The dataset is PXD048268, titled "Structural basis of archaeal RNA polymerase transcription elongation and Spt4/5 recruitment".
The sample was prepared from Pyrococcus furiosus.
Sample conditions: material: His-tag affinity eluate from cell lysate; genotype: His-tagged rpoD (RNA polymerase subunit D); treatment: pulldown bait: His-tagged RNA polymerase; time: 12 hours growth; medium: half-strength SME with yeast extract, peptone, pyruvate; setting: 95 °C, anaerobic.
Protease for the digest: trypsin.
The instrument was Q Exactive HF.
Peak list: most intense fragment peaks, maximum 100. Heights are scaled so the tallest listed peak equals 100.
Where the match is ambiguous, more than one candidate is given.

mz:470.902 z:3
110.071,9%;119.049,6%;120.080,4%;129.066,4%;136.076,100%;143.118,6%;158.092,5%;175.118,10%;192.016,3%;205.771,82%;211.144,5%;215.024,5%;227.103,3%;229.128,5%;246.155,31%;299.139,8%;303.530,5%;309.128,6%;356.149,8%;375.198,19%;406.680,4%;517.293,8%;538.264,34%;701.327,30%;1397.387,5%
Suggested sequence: AGIEEPLYYEAR
Confidence: almost certain
Modified residues: none; Elemental formula: C64H95N15O21; Calculated mass: 1409.6827 Da; Bond coverage: 6 of 11; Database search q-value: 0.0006; Protein's organism: Pyrococcus furiosus
Interpreted peaks:
- y1 +R, 175.118
- y2 +A, 246.155
- y3 +E, 375.198
- y4 +Y, 538.264
- y5 +Y, 701.327
- b2 +AG, 129.066
- y1-NH3, 158.092
- y2-NH3, 229.128
- int PL, 211.144
- int EP, 227.103
- immonium Y, 136.076